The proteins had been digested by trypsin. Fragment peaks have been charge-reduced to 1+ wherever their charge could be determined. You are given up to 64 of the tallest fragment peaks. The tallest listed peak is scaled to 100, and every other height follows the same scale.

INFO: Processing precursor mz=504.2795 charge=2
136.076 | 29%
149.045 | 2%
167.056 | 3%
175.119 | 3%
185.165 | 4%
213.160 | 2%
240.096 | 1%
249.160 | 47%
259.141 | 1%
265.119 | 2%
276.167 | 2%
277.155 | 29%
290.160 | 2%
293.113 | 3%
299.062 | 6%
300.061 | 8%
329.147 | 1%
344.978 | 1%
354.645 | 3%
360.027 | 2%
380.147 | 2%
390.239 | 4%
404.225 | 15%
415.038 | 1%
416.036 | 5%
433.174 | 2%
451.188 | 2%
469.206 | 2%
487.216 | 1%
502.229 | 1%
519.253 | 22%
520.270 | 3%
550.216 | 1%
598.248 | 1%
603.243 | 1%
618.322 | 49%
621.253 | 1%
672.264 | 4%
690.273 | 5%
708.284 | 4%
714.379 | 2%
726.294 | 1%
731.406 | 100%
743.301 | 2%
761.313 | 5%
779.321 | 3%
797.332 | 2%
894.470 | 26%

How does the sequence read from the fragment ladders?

In neutral form, the 2+ precursor at m/z 504.2795 has a mass of 1006.544 Da.

y series, read from the C-terminus, beginning at water plus a proton (19.018):
y1 175.119: +156.101 = R
y2 276.167: +101.048 = T
y3 404.225: +128.058 = Q
y4 519.253: +115.028 = D
y5 618.322: +99.069 = V
y6 731.406: +113.084 = L/I
y7 894.470: +163.064 = Y
Mass difference, last y ion to MH+: 113.08 = L/I

b ions read from the N-terminal end; the starting point is a proton (1.007):
b2 277.155: +276.148 = maybe L/I + Y; order not shown
b3 390.239: +113.084 = L/I

It matches LYLVDQTR, which is 1006.545 Da by calculation. The ladders do not distinguish L from I.

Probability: 99%
Ion assignments: {"136.08": "imm. Y", "175.12": "y1", "185.17": "internal-LV-CO", "213.16": "internal-LV", "249.16": "a2", "259.14": "b2-H2O", "276.17": "y2", "277.16": "b2", "390.24": "b3", "404.23": "y3", "502.23": "y4-NH3", "519.25": "y4", "618.32": "y5", "714.38": "b6-H2O", "731.41": "y6", "894.47": "y7"}